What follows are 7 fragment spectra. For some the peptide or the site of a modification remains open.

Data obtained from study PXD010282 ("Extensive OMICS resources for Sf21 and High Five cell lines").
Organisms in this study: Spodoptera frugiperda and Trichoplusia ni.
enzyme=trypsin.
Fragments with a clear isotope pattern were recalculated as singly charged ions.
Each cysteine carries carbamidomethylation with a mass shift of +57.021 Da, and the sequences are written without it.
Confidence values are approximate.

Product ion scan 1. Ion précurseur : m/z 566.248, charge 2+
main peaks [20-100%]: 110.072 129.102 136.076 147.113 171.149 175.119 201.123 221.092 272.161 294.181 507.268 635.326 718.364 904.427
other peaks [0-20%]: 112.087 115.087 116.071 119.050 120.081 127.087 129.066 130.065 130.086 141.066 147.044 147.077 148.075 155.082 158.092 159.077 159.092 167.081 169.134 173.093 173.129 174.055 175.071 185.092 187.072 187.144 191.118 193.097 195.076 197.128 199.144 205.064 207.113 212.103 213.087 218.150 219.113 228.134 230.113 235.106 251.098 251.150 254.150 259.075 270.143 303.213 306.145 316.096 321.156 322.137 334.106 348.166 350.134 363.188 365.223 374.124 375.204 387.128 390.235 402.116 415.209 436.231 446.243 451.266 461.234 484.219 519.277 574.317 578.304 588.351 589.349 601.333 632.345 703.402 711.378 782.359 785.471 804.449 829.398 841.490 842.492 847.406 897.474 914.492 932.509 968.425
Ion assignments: {"175.119": "y1+ +R", "436.231": "y3+ +AW[+3.9949]", "507.268": "y4+ +A", "578.304": "y5+ +A", "635.326": "y6+ +G", "782.359": "y7+ +M[+15.9949]", "968.425": "y9+ +GE", "221.092": "b2+ +YG", "350.134": "b3+ +E", "158.092": "y1-NH3+", "348.166": "y2-NH3+", "718.364": "y7-CH4SO+", "847.406": "y8-CH4SO+", "904.427": "y9-CH4SO+", "193.097": "a2+", "322.137": "a3+", "316.096": "int. GEM[+15.9949]-H2O", "334.106": "int. GEM[+15.9949]", "112.087": "immonium R-NH3", "136.076": "immonium Y", "159.092": "immonium W"}
Top hit: YGEM[+15.9949]GAAAW[+3.9949]R
How sure: 0.90
Mods: oxidation on M4 and oxidation to kynurenine on W9; Observed mass: 1130.481 Da; Order not fixed by the main ion series: A8-W9

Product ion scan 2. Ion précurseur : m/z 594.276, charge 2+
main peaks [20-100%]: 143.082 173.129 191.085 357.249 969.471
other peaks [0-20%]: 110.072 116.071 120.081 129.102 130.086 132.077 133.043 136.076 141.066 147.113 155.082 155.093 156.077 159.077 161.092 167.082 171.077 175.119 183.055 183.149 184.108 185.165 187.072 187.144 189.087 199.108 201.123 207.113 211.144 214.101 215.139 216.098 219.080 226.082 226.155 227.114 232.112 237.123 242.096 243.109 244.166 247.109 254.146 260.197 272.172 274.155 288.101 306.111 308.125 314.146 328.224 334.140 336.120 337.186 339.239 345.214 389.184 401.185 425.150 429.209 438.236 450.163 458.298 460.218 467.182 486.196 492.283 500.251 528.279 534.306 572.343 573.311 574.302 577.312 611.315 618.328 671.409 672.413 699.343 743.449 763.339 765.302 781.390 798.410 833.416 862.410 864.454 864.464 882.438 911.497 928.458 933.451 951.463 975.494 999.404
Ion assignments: {"147.113": "y1+ +K", "260.197": "y2+ +L", "357.249": "y3+ +P", "458.298": "y4+ +T", "618.328": "y5+ +C", "781.390": "y6+ +Y", "882.438": "y7+ +T", "969.471": "y8+ +S", "219.080": "b2+ +SM", "306.111": "b3+ +S", "129.102": "y1-H2O+", "130.086": "y1-NH3+", "339.239": "y3-H2O+", "951.463": "y8-H2O+", "288.101": "b3-H2O+", "191.085": "a2+", "425.150": "int. TYC", "133.043": "immonium C(cam)", "136.076": "immonium Y"}
Top hit: SMSTYCTPLK
How sure: 0.99
Mods: only the fixed ones; Observed mass: 1186.537 Da; Order not fixed by the main ion series: S1-M2

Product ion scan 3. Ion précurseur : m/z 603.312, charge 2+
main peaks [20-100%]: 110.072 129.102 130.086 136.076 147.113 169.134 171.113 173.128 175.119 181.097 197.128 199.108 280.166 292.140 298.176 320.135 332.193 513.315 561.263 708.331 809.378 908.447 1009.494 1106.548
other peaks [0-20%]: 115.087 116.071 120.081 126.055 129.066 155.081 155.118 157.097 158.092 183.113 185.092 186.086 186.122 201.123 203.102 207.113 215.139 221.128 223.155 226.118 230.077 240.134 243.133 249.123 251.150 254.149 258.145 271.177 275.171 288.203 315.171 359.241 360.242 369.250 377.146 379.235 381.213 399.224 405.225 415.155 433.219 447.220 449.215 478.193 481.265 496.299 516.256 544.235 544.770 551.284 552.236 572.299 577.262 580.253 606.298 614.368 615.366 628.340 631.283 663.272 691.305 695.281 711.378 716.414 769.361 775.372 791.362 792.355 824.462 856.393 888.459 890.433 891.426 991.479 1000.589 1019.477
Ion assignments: {"147.113": "y1+ +K", "275.171": "y2+ +Q", "332.193": "y3+ +G", "447.220": "y4+ +N[+0.9840]", "561.263": "y5+ +N", "708.331": "y6+ +F", "809.378": "y7+ +T", "908.447": "y8+ +V", "1009.494": "y9+ +T", "1106.548": "y10+ +P", "197.128": "b2+ +VP", "298.176": "b3+ +T", "129.102": "y1-H2O+", "130.086": "y1-NH3+", "258.145": "y2-NH3+", "544.235": "y5-NH3+", "691.305": "y6-NH3+", "791.362": "y7-H2O+", "792.355": "y7-NH3+", "890.433": "y8-H2O+", "891.426": "y8-NH3+", "991.479": "y9-H2O+", "544.770": "y10-H2O++", "280.166": "b3-H2O+", "379.235": "b4-H2O+", "169.134": "a2+", "158.092": "int. GQ-CO", "171.113": "int. PT-CO", "173.128": "int. TV-CO", "181.097": "int. PT-H2O", "183.113": "int. TV-H2O", "186.086": "int. GQ", "199.108": "int. PT", "201.123": "int. TV", "221.128": "int. TF-CO", "230.077": "int. NN[+0.9840]", "249.123": "int. TF", "377.146": "int. FNN[+0.9840]", "399.224": "int. PTVT", "415.155": "int. NN[+0.9840]GQ", "478.193": "int. TFNN[+0.9840]", "120.081": "immonium F"}
Top hit: VPTVTFNN[+0.9840]GQK
How sure: 0.99
Mods: deamidation on N8; Observed mass: 1204.609 Da; Order not fixed by the main ion series: none

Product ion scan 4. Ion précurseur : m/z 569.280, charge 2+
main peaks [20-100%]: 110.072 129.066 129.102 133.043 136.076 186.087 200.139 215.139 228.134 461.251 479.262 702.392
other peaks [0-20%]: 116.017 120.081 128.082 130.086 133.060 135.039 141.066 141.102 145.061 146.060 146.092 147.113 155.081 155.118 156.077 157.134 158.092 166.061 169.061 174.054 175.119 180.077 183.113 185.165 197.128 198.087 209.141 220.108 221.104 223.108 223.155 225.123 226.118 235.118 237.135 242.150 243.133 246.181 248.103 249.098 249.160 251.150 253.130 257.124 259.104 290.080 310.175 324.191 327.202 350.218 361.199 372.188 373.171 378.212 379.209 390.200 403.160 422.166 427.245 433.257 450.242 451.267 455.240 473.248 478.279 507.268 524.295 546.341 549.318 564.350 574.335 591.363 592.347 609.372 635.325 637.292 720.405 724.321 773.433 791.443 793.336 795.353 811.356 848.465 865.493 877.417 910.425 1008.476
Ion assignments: {"147.113": "y1+ +K", "390.200": "y3+ +QD", "637.292": "y5+ +GW[+3.9949]", "724.321": "y6+ +S", "811.356": "y7+ +S", "910.425": "y8+ +V", "228.134": "b2+ +NL", "327.202": "b3+ +V", "129.102": "y1-H2O+", "130.086": "y1-NH3+", "372.188": "y3-H2O+", "373.171": "y3-NH3+", "310.175": "b3-NH3+", "200.139": "a2+"}
Top hit: NLVSSGW[+3.9949]QDK
How sure: 0.75
Observed mass: 1136.545 Da

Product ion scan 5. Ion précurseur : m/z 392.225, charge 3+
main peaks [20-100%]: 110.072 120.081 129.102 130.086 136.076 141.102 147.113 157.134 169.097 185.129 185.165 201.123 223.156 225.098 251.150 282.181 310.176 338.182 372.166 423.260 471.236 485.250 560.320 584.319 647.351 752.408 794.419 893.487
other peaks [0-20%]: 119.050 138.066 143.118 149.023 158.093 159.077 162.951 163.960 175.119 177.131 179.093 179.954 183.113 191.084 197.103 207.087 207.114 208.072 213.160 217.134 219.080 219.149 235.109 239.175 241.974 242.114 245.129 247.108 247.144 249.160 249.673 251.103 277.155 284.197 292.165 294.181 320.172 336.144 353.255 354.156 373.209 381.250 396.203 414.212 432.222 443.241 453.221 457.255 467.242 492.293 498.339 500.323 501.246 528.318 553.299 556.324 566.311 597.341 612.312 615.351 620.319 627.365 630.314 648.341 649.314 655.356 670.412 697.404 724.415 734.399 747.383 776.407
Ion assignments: {"147.113": "y1+ +K", "310.176": "y2+ +Y", "423.260": "y3+ +I", "560.320": "y4+ +H", "647.351": "y5+ +S", "794.419": "y6+ +F", "893.487": "y7+ +V", "169.097": "b2+ +PA", "282.181": "b3+ +L", "381.250": "b4+ +V", "528.318": "b5+ +F", "615.351": "b6+ +S", "752.408": "b7+ +H", "129.102": "y1-H2O+", "130.086": "y1-NH3+", "292.165": "y2-H2O+", "776.407": "y6-H2O+", "597.341": "b6-H2O+", "734.399": "b7-H2O+", "141.102": "a2+", "353.255": "a4+", "500.323": "a5+", "724.415": "a7+", "157.134": "int. AL-CO", "185.129": "int. AL", "185.165": "int. LV-CO", "197.103": "int. SH-CO", "207.087": "int. SH-H2O", "207.114": "int. FS-CO", "213.160": "int. LV", "219.149": "int. VF-CO", "223.156": "int. HI-CO", "225.098": "int. SH", "235.109": "int. FS", "247.144": "int. VF", "249.160": "int. IY-CO", "251.150": "int. HI", "277.155": "int. IY", "284.197": "int. ALV", "320.172": "int. SHI-H2O", "338.182": "int. SHI", "354.156": "int. FSH-H2O", "372.166": "int. FSH", "414.212": "int. HIY", "471.236": "int. VFSH", "485.250": "int. FSHI", "501.246": "int. SHIY", "110.072": "immonium H", "120.081": "immonium F", "136.076": "immonium Y"}
Top hit: PALVFSHIYK
How sure: 0.99
Mods: none; Observed mass: 1173.653 Da; Order not fixed by the main ion series: P1-A2

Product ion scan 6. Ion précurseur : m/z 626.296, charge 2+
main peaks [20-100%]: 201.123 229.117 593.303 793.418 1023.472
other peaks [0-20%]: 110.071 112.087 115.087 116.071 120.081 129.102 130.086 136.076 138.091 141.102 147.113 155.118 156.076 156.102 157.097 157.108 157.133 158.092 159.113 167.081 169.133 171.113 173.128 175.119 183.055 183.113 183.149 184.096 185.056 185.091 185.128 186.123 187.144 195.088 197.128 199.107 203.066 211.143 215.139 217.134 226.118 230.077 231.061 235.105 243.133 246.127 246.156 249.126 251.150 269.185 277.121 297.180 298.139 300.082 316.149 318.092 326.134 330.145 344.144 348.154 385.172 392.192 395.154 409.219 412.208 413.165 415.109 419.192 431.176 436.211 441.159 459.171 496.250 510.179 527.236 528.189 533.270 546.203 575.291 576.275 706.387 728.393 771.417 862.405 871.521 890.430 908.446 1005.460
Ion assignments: {"175.119": "y1+ +R", "246.156": "y2+ +A", "409.219": "y3+ +Y", "496.250": "y4+ +S", "593.303": "y5+ +P", "706.387": "y6+ +L", "793.418": "y7+ +S", "908.446": "y8+ +D", "1023.472": "y9+ +D", "229.117": "b2+ +DL", "344.144": "b3+ +D", "459.171": "b4+ +D", "546.203": "b5+ +S", "157.108": "y1-H2O+", "158.092": "y1-NH3+", "392.192": "y3-NH3+", "575.291": "y5-H2O+", "576.275": "y5-NH3+", "890.430": "y8-H2O+", "1005.460": "y9-H2O+", "326.134": "b3-H2O+", "441.159": "b4-H2O+", "528.189": "b5-H2O+", "201.123": "a2+", "316.149": "a3+", "431.176": "a4+", "157.097": "int. PS-CO", "167.081": "int. PS-H2O", "183.149": "int. LP-CO", "185.056": "int. DS-H2O", "185.091": "int. PS", "203.066": "int. DS", "211.143": "int. LP", "231.061": "int. DD", "235.105": "int. YA", "300.082": "int. DDS-H2O", "318.092": "int. DDS", "330.145": "int. PSY-H2O", "348.154": "int. PSY", "419.192": "int. PSYA", "112.087": "immonium R-NH3", "136.076": "immonium Y"}
Top hit: DLDDSLPSYAR
How sure: 0.99
Mods: none; Observed mass: 1250.577 Da; Order not fixed by the main ion series: D1-L2

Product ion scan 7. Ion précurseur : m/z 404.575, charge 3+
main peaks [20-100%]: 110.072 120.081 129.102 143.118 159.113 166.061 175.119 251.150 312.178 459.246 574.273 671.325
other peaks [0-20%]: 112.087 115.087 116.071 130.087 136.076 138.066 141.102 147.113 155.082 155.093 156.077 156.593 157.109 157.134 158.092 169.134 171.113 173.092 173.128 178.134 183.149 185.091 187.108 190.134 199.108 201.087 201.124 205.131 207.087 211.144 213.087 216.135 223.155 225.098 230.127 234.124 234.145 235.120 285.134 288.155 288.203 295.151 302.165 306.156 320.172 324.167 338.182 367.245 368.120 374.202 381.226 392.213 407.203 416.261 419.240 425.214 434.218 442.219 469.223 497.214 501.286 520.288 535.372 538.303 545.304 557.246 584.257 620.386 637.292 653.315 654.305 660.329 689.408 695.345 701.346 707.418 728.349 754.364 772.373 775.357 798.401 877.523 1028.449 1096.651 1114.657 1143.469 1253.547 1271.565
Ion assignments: {"147.113": "y1+ +K", "234.145": "y2+ +S", "392.213": "y4+ +GT", "501.286": "y10++", "1114.657": "y11+ +I", "211.144": "b2+ +PI", "367.245": "b3+ +R", "620.386": "b6+ +PVG", "707.418": "b7+ +S", "877.523": "b9+ +LG", "129.102": "y1-H2O+", "130.087": "y1-NH3+", "216.135": "y2-H2O+", "374.202": "y4-H2O+", "288.155": "y6-NH3++", "1096.651": "y11-H2O+", "175.119": "b3-H2O++", "689.408": "b7-H2O+", "183.149": "a2+", "112.087": "immonium R-NH3"}
Top hit: PIRPVGSLGTSK
How sure: 0.99
Mods: none; Observed mass: 1210.703 Da; Order not fixed by the main ion series: P4-G6